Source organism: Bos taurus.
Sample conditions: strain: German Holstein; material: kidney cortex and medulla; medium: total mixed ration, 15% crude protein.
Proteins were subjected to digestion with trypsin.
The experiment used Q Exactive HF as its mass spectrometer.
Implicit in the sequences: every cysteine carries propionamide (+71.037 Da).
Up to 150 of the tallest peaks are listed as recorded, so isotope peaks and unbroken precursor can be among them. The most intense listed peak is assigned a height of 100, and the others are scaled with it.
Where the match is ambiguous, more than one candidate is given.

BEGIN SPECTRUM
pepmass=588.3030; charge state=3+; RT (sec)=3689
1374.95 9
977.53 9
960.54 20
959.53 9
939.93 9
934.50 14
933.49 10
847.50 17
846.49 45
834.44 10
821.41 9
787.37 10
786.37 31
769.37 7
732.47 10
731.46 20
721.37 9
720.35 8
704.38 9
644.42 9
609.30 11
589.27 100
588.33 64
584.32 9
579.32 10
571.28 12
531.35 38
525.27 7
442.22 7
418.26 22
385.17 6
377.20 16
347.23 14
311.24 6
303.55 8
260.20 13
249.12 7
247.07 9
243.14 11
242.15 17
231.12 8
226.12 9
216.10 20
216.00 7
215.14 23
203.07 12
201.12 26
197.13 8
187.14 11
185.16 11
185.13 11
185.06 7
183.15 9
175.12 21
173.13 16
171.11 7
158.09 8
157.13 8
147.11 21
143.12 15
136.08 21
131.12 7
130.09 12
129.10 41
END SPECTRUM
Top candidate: NKNLNSDMDSILASLK 99%
Mods: none
Monoisotopic mass: 1761.8931 Da
Bonds covered: 9 of 15
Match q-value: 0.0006
Measured neutral mass: 1761.887 Da
Marked peaks: 129.10 is y1-H2O, 130.09 is y1-NH3, 147.11 is y1, 201.12 is y4-NH3²⁺, 226.12 is b2-NH3, 260.20 is y2, 347.23 is y3, 385.17 is b7-NH3²⁺, 418.26 is y4, 531.35 is y5, 584.32 is b5, 731.46 is y7, 786.37 is b7, 846.49 is y8, 847.50 is y8 iso1, 959.53 is y9-H2O, 977.53 is y9